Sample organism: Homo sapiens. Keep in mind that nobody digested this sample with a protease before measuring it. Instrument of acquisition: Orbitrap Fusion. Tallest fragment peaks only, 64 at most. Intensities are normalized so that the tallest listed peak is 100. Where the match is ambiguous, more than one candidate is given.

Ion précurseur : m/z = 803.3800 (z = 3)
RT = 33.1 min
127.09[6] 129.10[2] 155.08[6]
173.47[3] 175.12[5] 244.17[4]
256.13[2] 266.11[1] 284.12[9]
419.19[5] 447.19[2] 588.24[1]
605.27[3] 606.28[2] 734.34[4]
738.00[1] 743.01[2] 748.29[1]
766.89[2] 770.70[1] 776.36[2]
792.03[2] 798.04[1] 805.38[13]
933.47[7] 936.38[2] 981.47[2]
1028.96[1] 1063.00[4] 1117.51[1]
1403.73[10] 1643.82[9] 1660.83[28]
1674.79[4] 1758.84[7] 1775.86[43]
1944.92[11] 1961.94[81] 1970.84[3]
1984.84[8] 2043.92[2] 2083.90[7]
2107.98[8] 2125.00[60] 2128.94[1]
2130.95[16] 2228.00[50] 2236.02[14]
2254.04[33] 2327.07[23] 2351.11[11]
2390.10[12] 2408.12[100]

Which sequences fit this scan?
GPEYWDQETRNVKAQSQTDR
Confidence in the match: 0.99

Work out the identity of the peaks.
{"127.09": "a2", "155.08": "b2", "175.12": "y1", "256.13": "a3", "266.11": "b3-H2O", "284.12": "b3", "419.19": "a4", "447.19": "b4", "606.28": "y5", "734.34": "y6", "748.29": "b6", "766.89": "y13++", "805.38": "y7", "933.47": "y8", "981.47": "y16++", "1063.00": "y17++", "1117.51": "b19++", "1403.73": "y12", "1643.82": "y14-NH3", "1660.83": "y14", "1674.79": "b14", "1758.84": "y15-NH3", "1775.86": "y15", "1944.92": "y16-NH3", "1961.94": "y16", "2107.98": "y17-NH3", "2125.00": "y17", "2236.02": "y18-H2O", "2254.04": "y18", "2351.11": "y19", "2408.12": "precursor"}

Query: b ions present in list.
b2, b3, b4, b6, b14 and b19.

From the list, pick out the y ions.
y1, y5, y6, y7, y8, y12, y13, y14, y15, y16, y17, y18 and y19.

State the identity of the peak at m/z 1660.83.
m/z 1660.83 is due to y14, that is, the last 14 residues (QETRNVKAQSQTDR), charge 1+.

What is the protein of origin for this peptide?
HLA class I histocompatibility antigen, A alpha chain (HLA-A, P04439), residues 80 to 99.